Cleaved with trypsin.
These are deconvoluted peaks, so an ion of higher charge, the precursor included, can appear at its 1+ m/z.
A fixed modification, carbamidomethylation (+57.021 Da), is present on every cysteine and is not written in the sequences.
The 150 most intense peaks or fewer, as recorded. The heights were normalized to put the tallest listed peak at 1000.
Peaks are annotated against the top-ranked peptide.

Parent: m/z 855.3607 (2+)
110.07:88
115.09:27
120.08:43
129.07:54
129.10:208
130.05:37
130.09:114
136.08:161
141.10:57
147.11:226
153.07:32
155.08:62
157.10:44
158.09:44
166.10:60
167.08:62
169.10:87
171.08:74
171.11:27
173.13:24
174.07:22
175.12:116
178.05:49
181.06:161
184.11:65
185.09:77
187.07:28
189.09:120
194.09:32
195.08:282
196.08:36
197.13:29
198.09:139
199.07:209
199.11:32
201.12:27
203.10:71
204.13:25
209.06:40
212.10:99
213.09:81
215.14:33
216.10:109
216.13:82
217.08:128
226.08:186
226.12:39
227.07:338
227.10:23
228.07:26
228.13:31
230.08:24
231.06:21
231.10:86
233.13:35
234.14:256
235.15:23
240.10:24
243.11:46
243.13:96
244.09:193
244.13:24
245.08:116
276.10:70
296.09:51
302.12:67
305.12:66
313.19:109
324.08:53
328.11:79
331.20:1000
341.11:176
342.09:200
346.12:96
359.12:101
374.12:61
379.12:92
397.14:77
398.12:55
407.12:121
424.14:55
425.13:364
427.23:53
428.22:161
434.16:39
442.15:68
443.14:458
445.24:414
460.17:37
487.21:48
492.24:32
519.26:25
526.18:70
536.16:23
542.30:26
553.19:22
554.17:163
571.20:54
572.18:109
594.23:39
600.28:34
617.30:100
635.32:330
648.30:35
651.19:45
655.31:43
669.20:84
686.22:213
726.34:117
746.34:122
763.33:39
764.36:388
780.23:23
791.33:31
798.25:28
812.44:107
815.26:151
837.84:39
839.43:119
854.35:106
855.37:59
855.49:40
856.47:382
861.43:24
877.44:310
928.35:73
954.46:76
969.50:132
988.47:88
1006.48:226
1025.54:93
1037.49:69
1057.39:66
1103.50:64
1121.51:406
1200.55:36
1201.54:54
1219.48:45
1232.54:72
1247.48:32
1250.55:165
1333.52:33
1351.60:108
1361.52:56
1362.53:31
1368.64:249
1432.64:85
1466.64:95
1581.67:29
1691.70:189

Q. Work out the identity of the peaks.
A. y(1)-H2O at 129.10, y(1)-NH3 at 130.09, y(1) at 147.11, int(PS-CO) at 157.10, int(PS-H2O) at 167.08, int(NP-CO) at 184.11, int(PS) at 185.09, int(DT-CO) at 189.09, int(DT-H2O) at 199.07, int(TE-CO) at 203.10, int(NP) at 212.10, int(TE-H2O) at 213.09, int(EL-CO) at 215.14, a(2) at 216.10, y(2)-H2O at 216.13, int(DT) at 217.08, b(2)-H2O at 226.08, b(2)-NH3 at 227.07, b(2)-NH3 13C at 228.07, int(DD) at 231.06, int(TE) at 231.10, y(2) at 234.14, y(2) 13C at 235.15, int(EL) at 243.13, b(2) at 244.09, int(ED) at 245.08, int(W(+3.99)N) at 305.12, y(3)-H2O at 313.19, int(DTE-H2O) at 328.11, y(3) at 331.20, b(3)-H2O at 341.11, b(3)-NH3 at 342.09, int(DTE) at 346.12, b(3) at 359.12, int(EDE) at 374.12, y(4)-H2O at 427.23, y(4)-NH3 at 428.22, int(EW(+3.99)N) at 434.16, b(4)-H2O at 442.15, b(4)-NH3 at 443.14, y(4) at 445.24, b(4) at 460.17, int(EDEL) at 487.21, b(5)-H2O at 571.20, b(5)-NH3 at 572.18, y(5)-H2O at 617.30, y(5) at 635.32, b(6)-H2O at 686.22, y(6)-H2O at 746.34, y(6) at 764.36, y(13)²⁺ at 791.33, b(7)-H2O at 815.26, precursor²⁺ at 855.37, y(7) at 877.44, b(8)-H2O at 928.35, y(8)-H2O at 988.47, y(8) at 1006.48, b(9)-H2O at 1057.39, y(9)-H2O at 1103.50, y(9) at 1121.51, y(10)-H2O at 1232.54, b(10)-H2O at 1247.48, y(10) at 1250.55, y(11) at 1351.60, b(11)-H2O at 1361.52, b(11)-H2O 13C at 1362.53, y(12) at 1466.64, y(13) at 1581.67

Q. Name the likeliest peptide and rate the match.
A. QDDTEDELEW(+3.99)NPSK (0.90)

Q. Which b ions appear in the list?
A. b2, b3 and b4.

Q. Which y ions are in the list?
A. y1, y2, y3, y4, y5, y6, y7, y8, y9, y10, y11, y12 and y13.

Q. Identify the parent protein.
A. SFRICE_008262 (SFRICE_008262, A0A2H1VCV7, Spodoptera frugiperda), residues 388 to 401; the same sequence is also encoded elsewhere (other genes: 1).